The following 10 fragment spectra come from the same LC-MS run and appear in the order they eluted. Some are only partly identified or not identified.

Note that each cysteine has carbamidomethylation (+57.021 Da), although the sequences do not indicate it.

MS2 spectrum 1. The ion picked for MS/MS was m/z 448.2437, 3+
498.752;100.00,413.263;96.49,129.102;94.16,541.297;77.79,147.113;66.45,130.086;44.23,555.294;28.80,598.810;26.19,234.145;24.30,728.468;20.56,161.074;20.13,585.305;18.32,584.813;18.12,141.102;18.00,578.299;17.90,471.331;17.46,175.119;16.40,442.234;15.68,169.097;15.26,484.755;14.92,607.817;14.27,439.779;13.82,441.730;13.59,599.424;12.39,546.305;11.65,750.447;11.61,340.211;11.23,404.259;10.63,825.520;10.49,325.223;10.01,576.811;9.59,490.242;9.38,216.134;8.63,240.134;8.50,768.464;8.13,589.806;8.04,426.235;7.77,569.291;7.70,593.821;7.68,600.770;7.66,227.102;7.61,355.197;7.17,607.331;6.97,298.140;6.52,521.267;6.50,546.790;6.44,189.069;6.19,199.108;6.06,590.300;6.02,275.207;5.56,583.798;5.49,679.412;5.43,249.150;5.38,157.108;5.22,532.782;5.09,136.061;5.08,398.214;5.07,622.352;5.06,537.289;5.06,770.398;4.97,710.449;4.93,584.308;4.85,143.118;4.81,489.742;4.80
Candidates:
  RPSRPSNSNISK (almost certain, 99%)
Modifications: none
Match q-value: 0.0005
Order taken from the database: R1-R4, P5-N7
Fragment ions: 147.11 (y1); 234.15 (y2); 249.15 (b4^2); 398.21 (b7^2); 441.73 (b8^2); 498.75 (b9^2); 555.29 (b10^2); 598.81 (b11^2); 129.10 (y1-18); 130.09 (y1-17); 216.13 (y2-18); 584.81 (y11-18^2); 489.74 (b9-18^2); 490.24 (b9-17^2); 589.81 (b11-18^2); 590.30 (b11-17^2)

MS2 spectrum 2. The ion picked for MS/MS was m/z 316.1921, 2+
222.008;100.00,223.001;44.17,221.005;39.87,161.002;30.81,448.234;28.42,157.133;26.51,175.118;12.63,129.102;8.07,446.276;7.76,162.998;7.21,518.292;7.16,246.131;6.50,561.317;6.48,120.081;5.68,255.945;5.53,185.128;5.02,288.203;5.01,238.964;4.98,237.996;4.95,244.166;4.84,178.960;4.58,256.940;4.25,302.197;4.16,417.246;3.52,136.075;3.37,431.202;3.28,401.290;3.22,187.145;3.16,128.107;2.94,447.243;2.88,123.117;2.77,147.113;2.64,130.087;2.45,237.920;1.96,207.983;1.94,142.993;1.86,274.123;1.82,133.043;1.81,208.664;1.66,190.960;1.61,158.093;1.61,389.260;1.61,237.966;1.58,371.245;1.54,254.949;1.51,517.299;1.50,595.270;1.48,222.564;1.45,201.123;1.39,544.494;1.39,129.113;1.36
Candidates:
  LASGGVK (highly likely, 85%)
  another sequence or form (less likely, 15%)
Modifications: none
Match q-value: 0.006
Order taken from the database: S3-V6
Fragment ions: 147.11 (y1); 518.29 (y6); 185.13 (b2); 129.10 (y1-18); 130.09 (y1-17); 157.13 (a2); 244.17 (a3)

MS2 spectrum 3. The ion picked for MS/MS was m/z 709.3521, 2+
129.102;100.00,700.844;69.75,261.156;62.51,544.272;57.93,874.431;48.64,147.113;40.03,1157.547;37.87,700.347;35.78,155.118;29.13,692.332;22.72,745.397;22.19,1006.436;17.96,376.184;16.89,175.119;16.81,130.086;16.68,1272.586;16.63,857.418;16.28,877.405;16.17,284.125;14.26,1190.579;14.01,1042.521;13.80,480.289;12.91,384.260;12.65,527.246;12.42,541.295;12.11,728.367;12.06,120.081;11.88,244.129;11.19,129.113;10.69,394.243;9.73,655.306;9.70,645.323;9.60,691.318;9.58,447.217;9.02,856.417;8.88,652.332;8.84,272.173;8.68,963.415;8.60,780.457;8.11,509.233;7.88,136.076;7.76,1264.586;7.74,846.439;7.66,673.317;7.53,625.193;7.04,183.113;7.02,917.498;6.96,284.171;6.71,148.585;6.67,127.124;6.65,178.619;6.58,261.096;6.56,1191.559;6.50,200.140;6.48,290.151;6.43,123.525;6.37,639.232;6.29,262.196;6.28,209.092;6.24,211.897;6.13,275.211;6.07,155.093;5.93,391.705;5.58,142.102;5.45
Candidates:
  KNTATQETPGENK (about even, 55%)
  KNTATQETGPENK (less likely, 20%)
  another sequence or form (less likely, 25%)
Two adjacent residues could be the other way round.
Fragment ions for the first candidate: 147.11 (y1); 261.16 (y2); 447.22 (y4); 544.27 (y5); 645.32 (y6); 874.43 (b8); 1157.55 (b11); 129.10 (y1-18); 130.09 (y1-17); 244.13 (y2-17); 527.25 (y5-17); 1272.59 (y12-17); 856.42 (b8-18); 700.35 (prec-18^2); 700.84 (prec-17^2); 284.13 (internal-PGE)

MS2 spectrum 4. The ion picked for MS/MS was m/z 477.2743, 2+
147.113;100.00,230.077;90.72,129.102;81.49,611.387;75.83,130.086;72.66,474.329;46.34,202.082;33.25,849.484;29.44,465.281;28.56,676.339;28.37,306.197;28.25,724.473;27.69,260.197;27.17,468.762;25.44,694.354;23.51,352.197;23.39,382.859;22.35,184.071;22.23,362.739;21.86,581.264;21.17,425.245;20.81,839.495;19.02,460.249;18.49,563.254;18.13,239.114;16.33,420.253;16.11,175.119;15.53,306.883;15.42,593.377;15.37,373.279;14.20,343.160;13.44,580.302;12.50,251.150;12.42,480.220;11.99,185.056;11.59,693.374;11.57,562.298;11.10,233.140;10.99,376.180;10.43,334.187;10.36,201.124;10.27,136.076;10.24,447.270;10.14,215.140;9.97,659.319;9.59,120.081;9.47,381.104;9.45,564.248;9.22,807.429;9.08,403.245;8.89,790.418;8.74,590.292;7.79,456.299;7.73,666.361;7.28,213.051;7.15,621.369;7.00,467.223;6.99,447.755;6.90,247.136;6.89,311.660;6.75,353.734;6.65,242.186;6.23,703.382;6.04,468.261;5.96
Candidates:
  NDIHTLLK (almost certain, 99%)
Modifications: none
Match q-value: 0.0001
Order taken from the database: none
Fragment ions: 147.11 (y1); 260.20 (y2); 373.28 (y3); 474.33 (y4); 611.39 (y5); 306.20 (y5^2); 724.47 (y6); 362.74 (y6^2); 839.50 (y7); 420.25 (y7^2); 230.08 (b2); 343.16 (b3); 480.22 (b4); 581.26 (b5); 694.35 (b6); 807.43 (b7); 129.10 (y1-18); 130.09 (y1-17); 242.19 (y2-18); 593.38 (y5-18); 353.73 (y6-18^2); 213.05 (b2-17); 563.25 (b5-18); 676.34 (b6-18); 202.08 (a2); 666.36 (a6); 468.76 (prec-17^2); 215.14 (internal-TL); 239.11 (internal-HT); 251.15 (internal-IH); 334.19 (internal-IHT-18); 352.20 (internal-IHT); 465.28 (internal-IHTL); 467.22 (internal-DIHT)

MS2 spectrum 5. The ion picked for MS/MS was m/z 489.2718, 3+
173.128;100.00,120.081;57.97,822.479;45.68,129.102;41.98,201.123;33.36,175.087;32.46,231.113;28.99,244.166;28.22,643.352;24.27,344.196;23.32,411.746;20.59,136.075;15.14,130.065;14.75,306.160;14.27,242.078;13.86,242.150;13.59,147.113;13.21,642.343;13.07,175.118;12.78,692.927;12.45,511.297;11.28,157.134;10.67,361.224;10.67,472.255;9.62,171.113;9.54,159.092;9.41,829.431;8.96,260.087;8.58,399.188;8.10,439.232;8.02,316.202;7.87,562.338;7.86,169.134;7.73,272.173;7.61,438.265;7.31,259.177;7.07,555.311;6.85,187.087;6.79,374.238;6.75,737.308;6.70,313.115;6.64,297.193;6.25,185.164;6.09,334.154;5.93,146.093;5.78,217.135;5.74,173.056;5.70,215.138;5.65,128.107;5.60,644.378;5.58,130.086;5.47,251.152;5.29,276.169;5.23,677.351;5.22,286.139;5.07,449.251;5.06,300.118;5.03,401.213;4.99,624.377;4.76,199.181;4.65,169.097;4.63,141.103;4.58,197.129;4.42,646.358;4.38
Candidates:
  SLLGDSAPTLHLNK (highly likely, 90%)
Modifications: none
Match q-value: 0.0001
Order taken from the database: S1-L2, L3-A7, P8-T9, L12-N13
Fragment ions: 147.11 (y1); 374.24 (y3); 511.30 (y4); 624.38 (y5); 822.48 (y7); 411.75 (y7^2); 201.12 (b2); 129.10 (y1-18); 130.09 (y1-17); 438.27 (y8-18^2); 173.13 (a2); 242.08 (internal-GDS-18); 260.09 (internal-GDS); 286.14 (internal-LGD); 449.25 (internal-PTLH)

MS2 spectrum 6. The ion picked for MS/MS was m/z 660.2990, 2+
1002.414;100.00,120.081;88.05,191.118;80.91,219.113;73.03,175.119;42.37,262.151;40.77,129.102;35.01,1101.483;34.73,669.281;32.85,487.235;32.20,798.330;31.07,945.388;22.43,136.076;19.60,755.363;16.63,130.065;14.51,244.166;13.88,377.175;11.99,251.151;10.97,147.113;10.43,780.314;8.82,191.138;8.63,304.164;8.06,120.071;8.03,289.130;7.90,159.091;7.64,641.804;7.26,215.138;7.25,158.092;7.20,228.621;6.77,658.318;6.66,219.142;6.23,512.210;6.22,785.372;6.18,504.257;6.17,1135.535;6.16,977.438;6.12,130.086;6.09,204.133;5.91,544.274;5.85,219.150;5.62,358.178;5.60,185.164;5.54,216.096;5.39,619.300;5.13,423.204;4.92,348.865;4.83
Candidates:
  AFVGFEYEDSR (almost certain, 99%)
Modifications: none
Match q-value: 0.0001
Order taken from the database: A1-F2, Y7-E8
Fragment ions: 175.12 (y1); 262.15 (y2); 377.18 (y3); 669.28 (y5); 798.33 (y6); 945.39 (y7); 1002.41 (y8); 1101.48 (y9); 219.11 (b2); 158.09 (y1-17); 780.31 (y6-18); 504.26 (b5-18); 191.12 (a2); 304.16 (internal-FVG); 120.08 (Imm-F); 136.08 (Imm-Y)

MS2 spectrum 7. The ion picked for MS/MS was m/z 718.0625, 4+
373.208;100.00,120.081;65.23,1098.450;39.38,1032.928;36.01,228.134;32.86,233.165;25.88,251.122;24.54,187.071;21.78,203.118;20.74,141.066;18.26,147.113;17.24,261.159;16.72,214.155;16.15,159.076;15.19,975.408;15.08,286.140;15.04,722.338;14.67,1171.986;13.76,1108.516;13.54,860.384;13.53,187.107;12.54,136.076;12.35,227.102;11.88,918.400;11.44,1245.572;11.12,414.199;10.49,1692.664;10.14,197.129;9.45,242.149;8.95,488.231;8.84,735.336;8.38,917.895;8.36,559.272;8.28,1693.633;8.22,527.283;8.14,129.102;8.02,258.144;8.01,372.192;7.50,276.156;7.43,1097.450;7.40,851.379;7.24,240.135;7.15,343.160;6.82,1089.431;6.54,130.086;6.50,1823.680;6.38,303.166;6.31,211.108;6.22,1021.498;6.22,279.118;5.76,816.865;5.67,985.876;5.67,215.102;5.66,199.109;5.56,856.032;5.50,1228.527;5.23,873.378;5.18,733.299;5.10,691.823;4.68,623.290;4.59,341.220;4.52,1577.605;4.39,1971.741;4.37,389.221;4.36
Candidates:
  ADVQLFMDDDSYSHHSGLEYADPEK (almost certain, 99%)
Modifications: none
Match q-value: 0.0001
Order taken from the database: A1-D2, G17-L18
Fragment ions: 147.11 (y1); 276.16 (y2); 373.21 (y3); 187.11 (y3^2); 488.23 (y4); 559.27 (y5); 722.34 (y6); 851.38 (y7); 1021.50 (y9); 1108.52 (y10); 1245.57 (y11); 623.29 (y11^2); 691.82 (y12^2); 735.34 (y13^2); 816.87 (y14^2); 860.38 (y15^2); 917.90 (y16^2); 975.41 (y17^2); 1032.93 (y18^2); 1098.45 (y19^2); 1171.99 (y20^2); 1228.53 (y21^2); 187.07 (b2); 286.14 (b3); 414.20 (b4); 527.28 (b5); 129.10 (y1-18); 130.09 (y1-17); 1089.43 (y19-18^2); 159.08 (a2); 258.14 (a3); 199.11 (internal-PE-28); 214.16 (internal-QL-28); 215.10 (internal-DV); 227.10 (internal-PE); 228.13 (internal-VQ); 233.17 (internal-LF-28); 242.15 (internal-QL); 251.12 (internal-FM-28); 261.16 (internal-LF); 279.12 (internal-FM); 341.22 (internal-VQL); 343.16 (internal-DVQ); 389.22 (internal-QLF); 120.08 (Imm-F); 136.08 (Imm-Y); 918.40 (y16^2 iso1)

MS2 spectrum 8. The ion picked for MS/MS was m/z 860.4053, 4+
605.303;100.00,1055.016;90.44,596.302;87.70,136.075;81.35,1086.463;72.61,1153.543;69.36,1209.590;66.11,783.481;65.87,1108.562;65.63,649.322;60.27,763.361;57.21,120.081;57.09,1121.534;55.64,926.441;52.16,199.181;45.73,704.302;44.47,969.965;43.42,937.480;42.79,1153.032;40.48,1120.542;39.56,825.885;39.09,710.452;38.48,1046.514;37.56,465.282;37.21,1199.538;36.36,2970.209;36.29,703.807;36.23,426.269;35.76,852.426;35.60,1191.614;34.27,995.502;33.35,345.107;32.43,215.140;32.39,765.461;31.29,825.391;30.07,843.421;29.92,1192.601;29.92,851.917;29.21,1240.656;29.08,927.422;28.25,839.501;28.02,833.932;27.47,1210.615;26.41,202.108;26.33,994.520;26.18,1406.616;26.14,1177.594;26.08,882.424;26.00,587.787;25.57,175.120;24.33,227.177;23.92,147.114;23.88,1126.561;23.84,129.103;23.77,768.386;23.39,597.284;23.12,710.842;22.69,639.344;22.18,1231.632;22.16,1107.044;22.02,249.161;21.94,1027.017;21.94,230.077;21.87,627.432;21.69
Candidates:
  IRVDILENQTMDNHMQLGMICYNPEFEK (highly likely, 90%)
Modifications: only the fixed ones
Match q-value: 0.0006
Order taken from the database: I1-L6, N8-Q16, L17-G18, P24-E27
Fragment ions: 147.11 (y1); 649.32 (y5); 763.36 (y6); 926.44 (y7); 1086.46 (y8); 1199.54 (y9); 710.45 (b6); 839.50 (b7); 969.97 (b16^2); 1055.02 (b18^2); 1120.54 (b19^2); 129.10 (y1-18); 1046.51 (b18-17^2); 120.08 (Imm-F); 136.08 (Imm-Y)

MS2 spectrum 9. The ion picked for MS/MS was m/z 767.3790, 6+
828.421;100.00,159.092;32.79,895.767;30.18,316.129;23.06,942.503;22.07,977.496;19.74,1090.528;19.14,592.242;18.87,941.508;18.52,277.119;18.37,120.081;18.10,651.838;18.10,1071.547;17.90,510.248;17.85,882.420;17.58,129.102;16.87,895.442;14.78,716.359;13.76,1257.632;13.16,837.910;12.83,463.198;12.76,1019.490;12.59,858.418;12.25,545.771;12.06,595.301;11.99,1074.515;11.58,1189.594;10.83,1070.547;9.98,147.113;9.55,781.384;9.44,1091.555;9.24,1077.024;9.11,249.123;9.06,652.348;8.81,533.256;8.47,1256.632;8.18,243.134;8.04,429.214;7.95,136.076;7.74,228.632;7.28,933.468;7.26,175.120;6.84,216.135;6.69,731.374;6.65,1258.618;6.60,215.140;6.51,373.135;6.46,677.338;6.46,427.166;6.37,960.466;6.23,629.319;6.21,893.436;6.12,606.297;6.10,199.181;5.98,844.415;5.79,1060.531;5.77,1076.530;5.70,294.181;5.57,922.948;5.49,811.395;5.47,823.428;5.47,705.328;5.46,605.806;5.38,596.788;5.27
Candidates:
  STSKEPVDFEQWIEKDLVHTEGQLQNEEIVAHDGSATYLR (highly likely, 90%)
Modifications: none
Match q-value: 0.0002
Order taken from the database: S1-E5, P6-D8, F9-D16, L17-Q23, L24-Q25, N26-E27, D33-L39
Fragment ions: 175.12 (y1); 882.42 (y8); 1019.49 (y9); 510.25 (y9^2); 1090.53 (y10); 545.77 (y10^2); 1189.59 (y11); 595.30 (y11^2); 651.84 (y12^2); 716.36 (y13^2); 837.91 (y15^2); 533.26 (b5); 844.42 (b8); 960.47 (b16^2); 895.44 (b23^3); 893.44 (y16-17^2); 373.14 (internal-NEE); 429.21 (internal-WIE); 120.08 (Imm-F); 136.08 (Imm-Y); 159.09 (Imm-W)
Likely co-fragmented peptide: FEWELPLDEAQR (2+), giving 277.12 (b2); 463.20 (b3); 592.24 (b4); 705.33 (b5); 828.42 (y7); 941.51 (y8); 1070.55 (y9); 1256.63 (y10)

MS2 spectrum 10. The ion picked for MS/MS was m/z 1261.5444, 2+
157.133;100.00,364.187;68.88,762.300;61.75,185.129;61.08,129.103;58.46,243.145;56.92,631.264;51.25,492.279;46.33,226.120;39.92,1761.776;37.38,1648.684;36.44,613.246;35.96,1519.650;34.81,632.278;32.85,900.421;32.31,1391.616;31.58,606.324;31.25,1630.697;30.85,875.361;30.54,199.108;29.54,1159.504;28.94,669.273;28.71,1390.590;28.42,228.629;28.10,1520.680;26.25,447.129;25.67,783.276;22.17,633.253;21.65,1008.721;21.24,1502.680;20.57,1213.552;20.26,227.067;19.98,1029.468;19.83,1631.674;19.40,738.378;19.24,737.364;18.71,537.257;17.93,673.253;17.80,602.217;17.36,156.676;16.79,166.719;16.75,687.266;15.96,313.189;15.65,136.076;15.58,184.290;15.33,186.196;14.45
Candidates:
  AIEDSDMLQETMEEYMNKPTF (almost certain, 99%)
Modifications: none
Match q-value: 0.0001
Order taken from the database: A1-I2, E3-D6, L8-Q9, T11-E13, P19-F21
Fragment ions: 364.19 (y3); 492.28 (y4); 606.32 (y5); 737.36 (y6); 900.42 (y7); 1029.47 (y8); 1390.59 (y11); 1519.65 (y12); 185.13 (b2); 631.26 (b6); 762.30 (b7); 1630.70 (y13-17); 613.25 (b6-18); 157.13 (a2); 199.11 (internal-PT); 243.15 (internal-NK); 136.08 (Imm-Y)

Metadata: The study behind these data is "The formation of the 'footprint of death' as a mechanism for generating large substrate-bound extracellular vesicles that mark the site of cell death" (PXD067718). Taxonomy: Homo sapiens. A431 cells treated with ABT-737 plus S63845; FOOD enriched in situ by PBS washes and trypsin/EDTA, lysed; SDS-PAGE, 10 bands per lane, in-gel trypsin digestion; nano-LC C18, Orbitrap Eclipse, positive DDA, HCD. Sample conditions: strain: A431; treatment: BH3-mimetic cocktail (ABT-737 plus S63845); dose: 2.5 µM ABT-737, 0.5 µM S63845. Protease: trypsin. Instrument used: Orbitrap Eclipse. Fragmentation used: HCD.